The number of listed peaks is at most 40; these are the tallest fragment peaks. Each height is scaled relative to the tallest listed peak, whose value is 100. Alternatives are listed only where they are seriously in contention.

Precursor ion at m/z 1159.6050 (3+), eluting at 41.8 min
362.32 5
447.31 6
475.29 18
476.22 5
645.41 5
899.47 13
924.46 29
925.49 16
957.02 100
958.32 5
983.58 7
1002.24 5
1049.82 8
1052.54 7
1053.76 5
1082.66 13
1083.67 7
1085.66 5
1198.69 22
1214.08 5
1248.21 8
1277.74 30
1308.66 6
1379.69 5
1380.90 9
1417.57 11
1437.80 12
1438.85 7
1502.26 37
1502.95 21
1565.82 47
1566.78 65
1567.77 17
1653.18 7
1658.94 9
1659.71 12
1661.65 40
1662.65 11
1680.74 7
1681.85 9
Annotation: 362.32 (b1) | 447.31 (a2) | 475.29 (b2) | 476.22 (b2 iso1) | 645.41 (b4) | 899.47 (b14^2) | 924.46 (y10) | 925.49 (y10 iso1) | 957.02 (b15^2) | 983.58 (b8) | 1049.82 (b17^2) | 1052.54 (y12) | 1082.66 (b9) | 1083.67 (b9 iso1) | 1308.66 (y15) | 1379.69 (y16) | 1565.82 (y18) | 1680.74 (y19) | 1681.85 (y19 iso1)
Plausible peptides:
#1 [TMTpro]-GLP[Oxidation]GPP[Oxidation]GAVGPAGK[TMTpro]DGEAGAQGAP[Oxidation]GPAGPAGER (confidence 30%)
Neutral mass: 3475.793 Da

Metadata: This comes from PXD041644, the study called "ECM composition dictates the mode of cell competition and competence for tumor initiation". Organism(s): Mus musculus. Recorded for this sample: material: dermis. Proteins were subjected to digestion with trypsin. Peptides were fragmented with CID and the spectra were recorded on Orbitrap Fusion Lumos. Fragments were measured at unit resolution, so match them within 0.5 m/z.